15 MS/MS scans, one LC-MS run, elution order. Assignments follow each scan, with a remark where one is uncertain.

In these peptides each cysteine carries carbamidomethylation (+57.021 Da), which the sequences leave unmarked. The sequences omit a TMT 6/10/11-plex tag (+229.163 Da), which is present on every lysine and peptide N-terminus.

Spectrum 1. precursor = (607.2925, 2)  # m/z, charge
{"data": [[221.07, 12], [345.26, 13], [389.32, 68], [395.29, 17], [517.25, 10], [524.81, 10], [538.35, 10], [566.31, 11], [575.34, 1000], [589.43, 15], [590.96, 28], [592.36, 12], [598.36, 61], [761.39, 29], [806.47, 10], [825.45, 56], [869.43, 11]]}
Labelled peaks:
345.26 → b1
389.32 → y3
598.36 → precursor-H2O++
825.45 → b5
Top hit: DMM[Oxidation]SDLTR
Match confidence: low
Runners-up: DM[Oxidation]MSDLTR [low]
Too few site-determining ions to place the modification firmly.
From protein: Engulfment and cell motility protein 1 (ELMO1, Q92556); Position in protein: 676-683; Neutral mass: 1212.570 Da

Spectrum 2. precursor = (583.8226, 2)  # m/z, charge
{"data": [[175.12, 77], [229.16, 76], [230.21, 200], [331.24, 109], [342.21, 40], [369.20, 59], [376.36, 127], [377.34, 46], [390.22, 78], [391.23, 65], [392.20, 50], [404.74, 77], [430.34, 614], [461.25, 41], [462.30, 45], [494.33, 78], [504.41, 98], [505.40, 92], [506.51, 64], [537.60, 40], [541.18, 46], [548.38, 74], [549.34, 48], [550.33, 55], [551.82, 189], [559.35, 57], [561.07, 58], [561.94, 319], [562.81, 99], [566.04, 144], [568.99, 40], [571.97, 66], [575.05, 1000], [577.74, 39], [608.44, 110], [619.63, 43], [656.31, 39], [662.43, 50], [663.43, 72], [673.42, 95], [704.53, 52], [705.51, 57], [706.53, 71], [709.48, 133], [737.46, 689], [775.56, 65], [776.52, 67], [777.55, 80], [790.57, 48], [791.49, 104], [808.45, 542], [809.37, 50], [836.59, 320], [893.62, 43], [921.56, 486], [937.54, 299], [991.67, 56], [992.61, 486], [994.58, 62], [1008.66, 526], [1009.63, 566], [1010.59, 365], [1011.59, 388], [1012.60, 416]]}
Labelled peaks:
175.12 → y1
229.16 → y2-NH3
331.24 → b1
342.21 → y3-NH3
430.34 → y4
494.33 → b2
559.35 → y5
575.05 → precursor-H2O++
608.44 → b3
656.31 → y6-NH3
673.42 → y6
709.48 → a4
737.46 → b4
790.57 → b5-H2O
791.49 → b5-NH3
808.45 → b5
809.37 → b5 isotope
836.59 → y7
921.56 → b6
992.61 → b7
Top hit: TYNEALAR
Match confidence: high
Mass error: +1.0 ppm; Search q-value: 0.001; From protein: Protein unc-13 homolog D (UNC13D, Q70J99); Position in protein: 600-607; Neutral mass: 1165.631 Da; Order not fixed by the main ion series: none

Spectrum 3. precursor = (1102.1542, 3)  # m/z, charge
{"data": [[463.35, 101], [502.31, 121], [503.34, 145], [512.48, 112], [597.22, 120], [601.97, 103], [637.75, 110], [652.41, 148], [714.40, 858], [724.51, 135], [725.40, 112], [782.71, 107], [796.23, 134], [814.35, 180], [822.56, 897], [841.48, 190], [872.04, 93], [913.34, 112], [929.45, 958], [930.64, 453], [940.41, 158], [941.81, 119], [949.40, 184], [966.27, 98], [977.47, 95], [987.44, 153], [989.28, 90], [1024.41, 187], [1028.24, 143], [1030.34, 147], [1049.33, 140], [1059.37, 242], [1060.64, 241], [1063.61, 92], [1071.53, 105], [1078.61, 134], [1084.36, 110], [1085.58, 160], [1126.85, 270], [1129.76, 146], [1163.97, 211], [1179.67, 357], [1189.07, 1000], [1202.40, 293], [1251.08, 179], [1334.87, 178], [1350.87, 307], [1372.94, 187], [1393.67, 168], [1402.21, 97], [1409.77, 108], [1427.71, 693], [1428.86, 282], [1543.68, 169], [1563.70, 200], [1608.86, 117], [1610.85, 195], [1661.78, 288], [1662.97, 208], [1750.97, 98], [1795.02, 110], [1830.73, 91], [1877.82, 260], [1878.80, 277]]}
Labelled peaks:
463.35 → y2
502.31 → b3
714.40 → y11++
724.51 → y5
822.56 → y13++
872.04 → y14++
929.45 → b7
930.64 → b7 isotope
940.41 → y7
1179.67 → y20-H2O++
1334.87 → b23++
1402.21 → y24++
1409.77 → y11-H2O
1427.71 → y11
1428.86 → y11 isotope
1661.78 → b14
1662.97 → b14 isotope
1877.82 → b16
1878.80 → b16 isotope
Top hit: NASPNSEPCSSDSVSEPECTTDSSSSK
Match confidence: fairly high
Mass error: +0.3 ppm; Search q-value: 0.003; From protein: Vacuolar protein sorting-associated protein 54 (VPS54, Q9P1Q0); Position in protein: 539-565; Neutral mass: 3303.441 Da; Order not fixed by the main ion series: N1-S3, P4-E7, P8-S13, S15-E16, P17-T20, T21-D22, S26-K27

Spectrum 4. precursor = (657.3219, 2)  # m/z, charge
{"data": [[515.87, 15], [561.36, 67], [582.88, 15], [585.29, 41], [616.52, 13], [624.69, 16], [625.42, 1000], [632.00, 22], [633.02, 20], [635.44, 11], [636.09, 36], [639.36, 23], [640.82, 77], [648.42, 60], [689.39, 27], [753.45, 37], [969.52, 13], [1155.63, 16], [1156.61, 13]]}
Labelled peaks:
561.36 → b3
648.42 → precursor-H2O++
753.45 → y6
Top hit: DTDM[Oxidation]FQVGR
Match confidence: fairly high
Mass error: +0.6 ppm; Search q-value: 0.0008; From protein: E3 ubiquitin-protein ligase pellino homolog 2 (PELI2, Q9HAT8); Position in protein: 98-106; Neutral mass: 1312.629 Da; Order not fixed by the main ion series: D1-D3, M4-R9

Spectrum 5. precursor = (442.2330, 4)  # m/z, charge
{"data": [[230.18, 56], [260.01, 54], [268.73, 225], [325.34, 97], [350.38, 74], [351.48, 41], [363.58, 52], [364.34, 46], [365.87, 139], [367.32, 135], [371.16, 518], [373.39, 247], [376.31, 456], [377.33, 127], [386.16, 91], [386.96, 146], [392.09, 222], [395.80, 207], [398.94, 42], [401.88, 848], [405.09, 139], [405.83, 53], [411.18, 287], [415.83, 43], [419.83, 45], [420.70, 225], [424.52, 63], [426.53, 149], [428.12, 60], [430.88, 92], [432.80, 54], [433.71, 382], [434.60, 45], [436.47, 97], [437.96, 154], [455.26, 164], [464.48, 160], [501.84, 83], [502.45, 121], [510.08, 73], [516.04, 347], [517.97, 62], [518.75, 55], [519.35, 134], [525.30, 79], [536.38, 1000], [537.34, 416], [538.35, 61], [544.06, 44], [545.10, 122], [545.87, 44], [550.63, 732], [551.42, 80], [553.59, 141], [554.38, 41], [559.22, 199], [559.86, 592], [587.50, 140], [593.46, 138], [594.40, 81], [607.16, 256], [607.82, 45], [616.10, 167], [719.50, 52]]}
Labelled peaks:
365.87 → b4++
376.31 → y1
464.48 → b2 or b9+++
516.04 → b6++
536.38 → y2
537.34 → y2 isotope
587.50 → y7++
593.46 → b3
616.10 → b8++
719.50 → y4-NH3
Top hit: FSEHYHSLCK
Match confidence: high
Mass error: +0.3 ppm; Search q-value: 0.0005; From protein: DNA mismatch repair protein Msh3 (MSH3, P20585); Position in protein: 814-823; Neutral mass: 1764.903 Da; Order not fixed by the main ion series: F1-E3, Y5-H6, S7-L8

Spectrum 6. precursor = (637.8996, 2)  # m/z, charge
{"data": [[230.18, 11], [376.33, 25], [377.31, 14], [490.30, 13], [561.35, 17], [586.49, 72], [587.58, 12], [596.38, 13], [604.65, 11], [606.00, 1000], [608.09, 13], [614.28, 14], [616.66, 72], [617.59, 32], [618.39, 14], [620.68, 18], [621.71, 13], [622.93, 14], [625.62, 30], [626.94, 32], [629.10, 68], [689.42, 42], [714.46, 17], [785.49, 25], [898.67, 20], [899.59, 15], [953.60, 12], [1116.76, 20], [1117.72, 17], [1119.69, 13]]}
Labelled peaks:
376.33 → y1
586.49 → y3
587.58 → y3 isotope
629.10 → precursor-H2O++
689.42 → b4
785.49 → y5
Top hit: M[Oxidation]LAQPLK
Match confidence: fairly high
Mass error: +1.0 ppm; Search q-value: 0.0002; From protein: Serine hydroxymethyltransferase, cytosolic (SHMT1, P34896); Position in protein: 21-27; Neutral mass: 1273.785 Da; Order not fixed by the main ion series: M1-L2, A3-Q4, P5-L6

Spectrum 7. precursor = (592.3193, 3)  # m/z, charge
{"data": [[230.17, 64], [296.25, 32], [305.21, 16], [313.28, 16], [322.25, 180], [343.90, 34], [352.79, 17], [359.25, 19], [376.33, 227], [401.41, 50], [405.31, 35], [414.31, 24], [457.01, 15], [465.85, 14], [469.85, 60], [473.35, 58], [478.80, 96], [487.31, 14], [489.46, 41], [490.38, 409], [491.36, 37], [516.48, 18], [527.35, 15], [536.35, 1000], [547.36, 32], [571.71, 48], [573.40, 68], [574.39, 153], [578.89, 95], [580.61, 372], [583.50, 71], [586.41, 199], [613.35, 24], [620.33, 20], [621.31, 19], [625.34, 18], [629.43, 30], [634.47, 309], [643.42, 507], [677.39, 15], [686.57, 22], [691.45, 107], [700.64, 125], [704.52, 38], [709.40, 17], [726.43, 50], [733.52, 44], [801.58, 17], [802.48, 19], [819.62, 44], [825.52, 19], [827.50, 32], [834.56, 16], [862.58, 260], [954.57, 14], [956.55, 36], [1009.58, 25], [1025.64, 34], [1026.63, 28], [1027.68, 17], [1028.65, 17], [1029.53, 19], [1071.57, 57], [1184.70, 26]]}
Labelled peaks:
296.25 → y3++
376.33 → y1
401.41 → y5-H2O++
405.31 → b5-H2O++
414.31 → b5++
469.85 → b6-H2O++
473.35 → y2-NH3
478.80 → b6++
490.38 → y2
491.36 → y2 isotope
536.35 → b7++
574.39 → y3-NH3
586.41 → precursor-H2O+++
613.35 → b3
634.47 → b9-H2O++
643.42 → b9++
686.57 → y4-H2O
691.45 → b10-H2O++
700.64 → b10++
704.52 → y4
726.43 → b4
819.62 → y5
827.50 → b5
956.55 → b6
1071.57 → b7
1184.70 → b8
Top hit: HMDITEDLTNK
Match confidence: high
Mass error: +1.3 ppm; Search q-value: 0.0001; From protein: Nucleosome-remodeling factor subunit BPTF (BPTF, Q12830); Position in protein: 530-540; Neutral mass: 1773.936 Da; Order not fixed by the main ion series: H1-D3

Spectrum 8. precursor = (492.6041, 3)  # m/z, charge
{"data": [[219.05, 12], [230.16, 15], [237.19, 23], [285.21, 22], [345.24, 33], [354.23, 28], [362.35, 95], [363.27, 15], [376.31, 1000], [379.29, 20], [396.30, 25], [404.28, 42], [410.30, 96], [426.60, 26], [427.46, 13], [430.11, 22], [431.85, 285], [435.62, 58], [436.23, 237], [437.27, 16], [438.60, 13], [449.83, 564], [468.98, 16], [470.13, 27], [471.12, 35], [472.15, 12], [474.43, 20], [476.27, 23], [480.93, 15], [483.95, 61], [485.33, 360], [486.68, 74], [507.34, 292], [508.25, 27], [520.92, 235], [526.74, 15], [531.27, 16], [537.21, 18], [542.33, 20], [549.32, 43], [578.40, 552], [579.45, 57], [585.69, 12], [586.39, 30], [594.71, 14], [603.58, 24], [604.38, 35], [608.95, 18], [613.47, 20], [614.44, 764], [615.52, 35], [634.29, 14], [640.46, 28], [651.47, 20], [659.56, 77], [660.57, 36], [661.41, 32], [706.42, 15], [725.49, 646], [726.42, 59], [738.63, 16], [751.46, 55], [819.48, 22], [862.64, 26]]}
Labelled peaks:
362.35 → y3-NH3
363.27 → y3-NH3 isotope
376.31 → a2
404.28 → b2
431.85 → y8++
436.23 → y4
437.27 → y4 isotope
449.83 → b6++
485.33 → b7++
507.34 → y5
508.25 → y5 isotope
520.92 → b8++
549.32 → b9++
578.40 → y6
579.45 → y6 isotope
614.44 → b4
615.52 → b4 isotope
651.47 → b11++
725.49 → y7
726.42 → y7 isotope
751.46 → b5
862.64 → y8
Top hit: SSPLHFAAGFGR
Match confidence: high
Mass error: +1.4 ppm; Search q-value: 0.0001; From protein: Poly [ADP-ribose] polymerase tankyrase-1 (TNKS, O95271); Position in protein: 217-228; Neutral mass: 1474.790 Da; Order not fixed by the main ion series: S1-S2, P3-L4, F10-G11

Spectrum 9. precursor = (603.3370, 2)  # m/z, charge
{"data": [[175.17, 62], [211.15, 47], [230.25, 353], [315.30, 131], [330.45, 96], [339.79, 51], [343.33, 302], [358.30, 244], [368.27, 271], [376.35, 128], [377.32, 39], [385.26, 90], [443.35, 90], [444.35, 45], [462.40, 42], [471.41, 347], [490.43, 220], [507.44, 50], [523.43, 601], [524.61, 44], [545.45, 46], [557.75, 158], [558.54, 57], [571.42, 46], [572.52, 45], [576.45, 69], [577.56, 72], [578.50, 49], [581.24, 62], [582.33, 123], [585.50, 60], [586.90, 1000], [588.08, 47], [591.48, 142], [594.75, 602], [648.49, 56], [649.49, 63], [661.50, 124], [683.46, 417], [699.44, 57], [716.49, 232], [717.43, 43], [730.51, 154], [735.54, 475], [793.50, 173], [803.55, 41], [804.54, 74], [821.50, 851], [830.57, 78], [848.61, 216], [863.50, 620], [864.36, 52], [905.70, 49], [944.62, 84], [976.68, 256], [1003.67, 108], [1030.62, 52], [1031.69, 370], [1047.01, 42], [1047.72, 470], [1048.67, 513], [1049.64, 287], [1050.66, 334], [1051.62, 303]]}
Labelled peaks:
175.17 → y1
315.30 → a1
343.33 → b1
368.27 → y3-NH3
385.26 → y3
462.40 → a2
490.43 → b2
545.45 → y4
576.45 → a3
594.75 → precursor-H2O++
661.50 → b4
699.44 → y6-NH3
716.49 → y6
717.43 → y6 isotope
793.50 → a5
803.55 → b5-H2O
804.54 → b5-NH3
821.50 → b5
863.50 → y7
864.36 → y7 isotope
1003.67 → a7
1031.69 → b7
Top hit: LFNGCPLR
Match confidence: fairly high
Mass error: +0.4 ppm; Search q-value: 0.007; From protein: Mitogen-activated protein kinase kinase kinase kinase 1 (MAP4K1, Q92918); Position in protein: 490-497; Neutral mass: 1204.659 Da; Order not fixed by the main ion series: N3-G4, P6-L7

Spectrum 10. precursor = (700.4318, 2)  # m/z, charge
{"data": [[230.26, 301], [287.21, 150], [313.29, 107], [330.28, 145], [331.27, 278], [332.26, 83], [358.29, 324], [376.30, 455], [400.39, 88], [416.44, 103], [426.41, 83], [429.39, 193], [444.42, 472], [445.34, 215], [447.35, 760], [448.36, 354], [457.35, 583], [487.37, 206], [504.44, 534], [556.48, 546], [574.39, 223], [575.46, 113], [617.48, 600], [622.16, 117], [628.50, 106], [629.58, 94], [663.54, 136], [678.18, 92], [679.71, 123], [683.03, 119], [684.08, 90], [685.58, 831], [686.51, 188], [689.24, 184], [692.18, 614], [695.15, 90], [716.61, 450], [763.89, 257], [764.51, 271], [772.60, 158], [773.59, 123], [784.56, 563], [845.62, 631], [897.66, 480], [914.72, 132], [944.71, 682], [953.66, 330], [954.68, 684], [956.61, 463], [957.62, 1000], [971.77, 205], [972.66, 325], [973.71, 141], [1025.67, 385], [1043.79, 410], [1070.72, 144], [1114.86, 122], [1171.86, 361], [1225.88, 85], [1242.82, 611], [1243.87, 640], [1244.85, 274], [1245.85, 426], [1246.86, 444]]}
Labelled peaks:
331.27 → b1
358.29 → y1-H2O
376.30 → y1
416.44 → a2
426.41 → b2-H2O
429.39 → y2-H2O
444.42 → b2
447.35 → y2
628.50 → b4
772.60 → y5
953.66 → b7
956.61 → y7
Top hit: TLPSPIDAK
Match confidence: fairly high
Mass error: +0.2 ppm; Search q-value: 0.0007; From protein: DNA-binding protein RFX7 (RFX7, Q2KHR2); Position in protein: 296-304; Neutral mass: 1398.849 Da; Order not fixed by the main ion series: P3-S4, P5-D7

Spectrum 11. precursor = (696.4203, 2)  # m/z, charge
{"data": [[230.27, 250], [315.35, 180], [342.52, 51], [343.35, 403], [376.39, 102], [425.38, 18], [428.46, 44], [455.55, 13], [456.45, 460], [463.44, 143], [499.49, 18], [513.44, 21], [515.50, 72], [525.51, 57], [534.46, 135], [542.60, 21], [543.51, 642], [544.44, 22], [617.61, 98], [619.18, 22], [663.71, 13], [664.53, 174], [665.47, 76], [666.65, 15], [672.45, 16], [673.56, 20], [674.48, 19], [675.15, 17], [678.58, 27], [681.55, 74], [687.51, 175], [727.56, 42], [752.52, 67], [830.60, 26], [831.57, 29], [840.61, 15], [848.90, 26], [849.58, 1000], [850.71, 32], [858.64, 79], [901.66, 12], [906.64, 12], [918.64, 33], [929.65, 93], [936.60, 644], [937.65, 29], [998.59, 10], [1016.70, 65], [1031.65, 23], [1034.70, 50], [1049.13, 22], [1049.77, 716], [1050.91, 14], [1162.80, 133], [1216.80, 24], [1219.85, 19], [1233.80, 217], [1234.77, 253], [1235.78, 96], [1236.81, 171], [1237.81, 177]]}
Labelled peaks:
315.35 → a1
343.35 → b1
376.39 → y1
428.46 → a2
456.45 → b2
463.44 → y2
515.50 → a3
525.51 → b3-H2O
534.46 → y3
543.51 → b3
544.44 → b3 isotope
687.51 → precursor-H2O++
727.56 → b5
752.52 → y5
830.60 → a6
831.57 → y6-H2O
840.61 → b6-H2O
849.58 → y6
850.71 → y6 isotope
858.64 → b6
918.64 → y7-H2O
929.65 → b7
936.60 → y7
937.65 → y7 isotope
1016.70 → b8
1031.65 → y8-H2O
1049.77 → y8
1050.91 → y8 isotope
Top hit: ILSPSMASK
Match confidence: high
Mass error: +0.1 ppm; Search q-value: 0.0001; From protein: Transforming acidic coiled-coil-containing protein 3 (TACC3, Q9Y6A5); Position in protein: 69-77; Neutral mass: 1390.826 Da; Order not fixed by the main ion series: none

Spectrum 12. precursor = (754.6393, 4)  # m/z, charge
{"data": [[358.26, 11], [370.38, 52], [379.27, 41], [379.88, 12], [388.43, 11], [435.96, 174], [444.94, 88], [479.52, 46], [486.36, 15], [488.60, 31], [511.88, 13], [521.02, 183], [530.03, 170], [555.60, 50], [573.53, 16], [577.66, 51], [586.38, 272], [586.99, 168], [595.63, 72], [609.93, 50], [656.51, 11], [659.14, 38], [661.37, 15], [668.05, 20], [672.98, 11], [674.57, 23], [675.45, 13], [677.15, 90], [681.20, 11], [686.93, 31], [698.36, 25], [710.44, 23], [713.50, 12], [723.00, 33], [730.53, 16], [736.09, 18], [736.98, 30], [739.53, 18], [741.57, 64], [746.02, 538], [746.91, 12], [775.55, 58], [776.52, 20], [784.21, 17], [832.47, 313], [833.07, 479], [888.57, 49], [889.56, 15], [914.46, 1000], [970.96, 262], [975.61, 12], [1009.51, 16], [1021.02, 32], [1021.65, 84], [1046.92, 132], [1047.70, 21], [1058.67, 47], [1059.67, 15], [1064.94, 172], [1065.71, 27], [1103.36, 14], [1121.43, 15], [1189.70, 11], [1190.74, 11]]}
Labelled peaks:
444.94 → b6++
609.93 → y16+++
674.57 → b4
675.45 → b4 isotope
677.15 → b10++
832.47 → y15++
888.57 → b6
889.56 → b6 isotope
970.96 → y17++
1021.02 → y18++
1058.67 → b8-H2O
1059.67 → b8-H2O isotope
1064.94 → y19++
Top hit: QQSTTLSTLYPSTSSLLTNHQHEGR
Match confidence: fairly high
Mass error: +0.7 ppm; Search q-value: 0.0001; From protein: Signal transducing adapter molecule 1 (STAM, Q92783); Position in protein: 189-213; Neutral mass: 3014.528 Da; Order not fixed by the main ion series: Q1-T4, T5-L6, P11-R25

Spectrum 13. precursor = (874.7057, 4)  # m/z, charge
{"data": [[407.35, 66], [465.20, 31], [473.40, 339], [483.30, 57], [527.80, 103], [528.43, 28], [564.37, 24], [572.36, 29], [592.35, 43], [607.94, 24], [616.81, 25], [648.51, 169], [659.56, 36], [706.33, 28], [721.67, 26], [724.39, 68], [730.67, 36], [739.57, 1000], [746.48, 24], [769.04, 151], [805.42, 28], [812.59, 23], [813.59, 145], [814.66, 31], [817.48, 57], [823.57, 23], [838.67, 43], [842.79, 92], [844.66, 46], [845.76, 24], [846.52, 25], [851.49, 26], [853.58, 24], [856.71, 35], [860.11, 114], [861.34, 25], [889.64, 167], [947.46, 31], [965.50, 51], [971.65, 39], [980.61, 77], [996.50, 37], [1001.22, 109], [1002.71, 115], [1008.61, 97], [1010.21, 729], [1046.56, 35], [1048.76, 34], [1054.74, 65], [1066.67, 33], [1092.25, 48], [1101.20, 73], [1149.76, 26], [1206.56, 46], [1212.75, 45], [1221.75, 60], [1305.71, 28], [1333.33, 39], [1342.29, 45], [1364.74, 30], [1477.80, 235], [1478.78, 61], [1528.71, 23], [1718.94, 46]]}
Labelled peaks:
407.35 → y6++
473.40 → y2
527.80 → y9++
572.36 → y3
648.51 → y12++
739.57 → b12++
746.48 → b5
769.04 → y15++
812.59 → y16++
813.59 → y6
814.66 → y6 isotope
860.11 → b15++
889.64 → y18++
971.65 → b18-H2O++
980.61 → b18++
1001.22 → y21-H2O++
1010.21 → y21++
1054.74 → y9
1066.67 → y22++
1092.25 → b21-H2O++
1101.20 → b21++
1212.75 → b24-H2O++
1221.75 → b24++
1333.33 → b27-H2O++
1342.29 → b27++
1477.80 → b12
1478.78 → b12 isotope
1718.94 → b15
Top hit: TNLTSQSSTTNLPGSPGSPGSPGSPGSPGSVPK
Match confidence: fairly high
Mass error: +1.2 ppm; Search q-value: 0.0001; From protein: Serine/threonine-protein phosphatase 4 regulatory subunit 3A (PPP4R3A, Q6IN85); Position in protein: 754-786; Neutral mass: 3494.794 Da; Order not fixed by the main ion series: T1-S5, Q6-N11, P13-S15, P16-G17, P19-S21, P22-S24, P25-S27, P28-S30, P32-K33

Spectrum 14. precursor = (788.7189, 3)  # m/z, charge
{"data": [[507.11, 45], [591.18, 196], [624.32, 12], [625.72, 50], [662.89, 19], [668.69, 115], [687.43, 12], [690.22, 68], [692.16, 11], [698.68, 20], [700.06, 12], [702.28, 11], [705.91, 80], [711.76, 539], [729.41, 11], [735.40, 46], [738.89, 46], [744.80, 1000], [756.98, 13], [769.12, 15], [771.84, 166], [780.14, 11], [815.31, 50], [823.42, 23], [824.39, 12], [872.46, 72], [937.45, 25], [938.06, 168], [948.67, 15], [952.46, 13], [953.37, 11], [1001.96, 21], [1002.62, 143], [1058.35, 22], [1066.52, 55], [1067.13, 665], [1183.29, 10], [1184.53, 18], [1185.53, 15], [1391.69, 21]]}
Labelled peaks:
507.11 → b7++
591.18 → b9++
690.22 → b11++
771.84 → b12++
815.31 → b13++
823.42 → y7
824.39 → y7 isotope
937.45 → b15++
1001.96 → b16++
1066.52 → b17++
1184.53 → y10
1185.53 → y10 isotope
Top hit: FAPPVDRPAPTYSNMEEVD
Match confidence: fairly high
Mass error: +1.8 ppm; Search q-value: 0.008; Neutral mass: 2363.135 Da; Order not fixed by the main ion series: F1-R7, P8-A9, P10-T11, N14-M15, V18-D19

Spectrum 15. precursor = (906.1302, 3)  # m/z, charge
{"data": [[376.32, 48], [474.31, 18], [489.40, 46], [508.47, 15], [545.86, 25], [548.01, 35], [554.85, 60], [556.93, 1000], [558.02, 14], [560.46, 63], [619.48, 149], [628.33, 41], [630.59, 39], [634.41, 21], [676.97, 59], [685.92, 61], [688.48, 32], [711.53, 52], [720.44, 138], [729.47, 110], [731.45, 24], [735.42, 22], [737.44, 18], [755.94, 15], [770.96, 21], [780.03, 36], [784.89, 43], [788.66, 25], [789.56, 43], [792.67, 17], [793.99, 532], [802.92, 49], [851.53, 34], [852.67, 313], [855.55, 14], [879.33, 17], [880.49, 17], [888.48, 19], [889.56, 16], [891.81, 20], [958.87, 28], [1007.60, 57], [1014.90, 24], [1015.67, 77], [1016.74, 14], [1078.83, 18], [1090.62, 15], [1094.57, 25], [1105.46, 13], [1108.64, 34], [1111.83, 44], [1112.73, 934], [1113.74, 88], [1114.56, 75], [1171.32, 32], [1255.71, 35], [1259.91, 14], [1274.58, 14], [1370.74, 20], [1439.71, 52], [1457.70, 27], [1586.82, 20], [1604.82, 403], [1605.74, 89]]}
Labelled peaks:
376.32 → y1
489.40 → y2
556.93 → y8++
560.46 → y3
619.48 → b9-H2O++
630.59 → y9++
634.41 → b3
676.97 → b10-H2O++
685.92 → b10++
688.48 → y4
720.44 → b11-H2O++
729.47 → b11++
731.45 → y11++
735.42 → b4
789.56 → y5
793.99 → b12-H2O++
802.92 → b12++
1007.60 → b7
1015.67 → y7
1016.74 → y7 isotope
1108.64 → b8
1112.73 → y8
1113.74 → y8 isotope
1171.32 → b19++
1255.71 → b9
1370.74 → b10
1439.71 → b11-H2O
1457.70 → b11
1586.82 → b12-H2O
1604.82 → b12
1605.74 → b12 isotope
Top hit: LMCTGSQTFDSFPPETQALK
Match confidence: high
Mass error: +1.3 ppm; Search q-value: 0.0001; From protein: Elongation factor-like GTPase 1 (EFL1, Q7Z2Z2); Position in protein: 377-396; Neutral mass: 2715.369 Da; Order not fixed by the main ion series: L1-C3, G5-Q7, P14-E15

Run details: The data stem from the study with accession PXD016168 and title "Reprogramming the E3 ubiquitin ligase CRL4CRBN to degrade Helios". Sample origin: Homo sapiens. Recorded for this sample: run type: fraction series; strain: Jurkat; material: cells; health: T-cell acute lymphoblastic leukemia cell line; time: 4 hours; tmt channels: vehicle (DMSO) x3, ALV1 1 µM, ALV2 1 µM; fraction: 19. The peptides come from proteins digested with trypsin. The instrument was Orbitrap Fusion Lumos, and the fragmentation method was CID. MS2 resolution: low (0.5 m/z tolerance).